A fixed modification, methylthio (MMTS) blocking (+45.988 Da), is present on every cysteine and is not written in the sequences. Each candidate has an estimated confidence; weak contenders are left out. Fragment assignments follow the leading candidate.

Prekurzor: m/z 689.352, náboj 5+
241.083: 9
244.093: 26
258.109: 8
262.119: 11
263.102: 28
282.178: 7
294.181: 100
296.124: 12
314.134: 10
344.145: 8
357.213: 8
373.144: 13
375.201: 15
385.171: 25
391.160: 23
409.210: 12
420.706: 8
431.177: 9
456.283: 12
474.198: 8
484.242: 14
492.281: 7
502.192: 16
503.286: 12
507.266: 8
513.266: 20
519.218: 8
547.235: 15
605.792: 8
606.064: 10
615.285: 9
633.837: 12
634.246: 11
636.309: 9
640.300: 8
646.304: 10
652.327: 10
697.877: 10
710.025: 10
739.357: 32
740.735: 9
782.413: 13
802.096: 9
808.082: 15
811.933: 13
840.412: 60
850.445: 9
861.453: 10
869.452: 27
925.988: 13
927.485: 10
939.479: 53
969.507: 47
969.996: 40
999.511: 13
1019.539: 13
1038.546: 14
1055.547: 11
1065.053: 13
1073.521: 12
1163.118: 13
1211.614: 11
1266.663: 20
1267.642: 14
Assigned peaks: y2 = 294.181, y3 = 409.210, y5 = 652.327, y6 = 739.357, y7 = 840.412, y7(2+) = 420.706, y8 = 939.479, y9 = 1038.546, y11 = 1266.663, y11(2+) = 633.837, y12(2+) = 697.877, y13(3+) = 503.286, y14(2+) = 811.933, y15(2+) = 869.452, y16(2+) = 925.988, y17(2+) = 969.507, y23(3+) = 850.445, b2 = 263.102, b3 = 391.160, b5 = 634.246, b3-H2O = 373.144, b4-H2O = 502.192, int DQ = 244.093, int QE = 258.109, int NF = 262.119, int PSE-H2O = 296.124, int PSE = 314.134, int LDD = 344.145, int DIK = 357.213, int NFL = 375.201, int PSEA = 385.171, int SLDD = 431.177, int KDLV = 456.283, int PSEAV = 484.242, int QENF = 519.218
First choice: FDQENFLKPSEAVSLDDIKDLVVTSKDDFK
Confidence: secure
Modifications: none | Monoisotopic mass: 3441.7191 Da | Backbone bonds with an ion: 18 of 29 | Protein: LOW QUALITY PROTEIN: apolipophorins-like (LOC103505251, A0A3Q0IJI9) | Neutral mass: 3441.724 Da | Residues whose order the peaks leave open: F1-D2, E4-N5, F6-L7, K8-V13, D20-L21, K26-D27, F29-K30

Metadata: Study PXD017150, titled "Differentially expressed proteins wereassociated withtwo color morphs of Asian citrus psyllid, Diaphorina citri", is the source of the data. Biological source: Diaphorina citri. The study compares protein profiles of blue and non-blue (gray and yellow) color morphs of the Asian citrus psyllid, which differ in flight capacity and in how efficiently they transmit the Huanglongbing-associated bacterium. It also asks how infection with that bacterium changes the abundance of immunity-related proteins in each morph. Whole psyllids cryoground, TCA/acetone precipitation, urea/TEAB resuspension, DTT reduction, MMTS alkylation, trypsin digestion, MCX SPE cleanup; LC-MS/MS on a Q Exactive. The digest was prepared with trypsin. Data were collected on Q Exactive.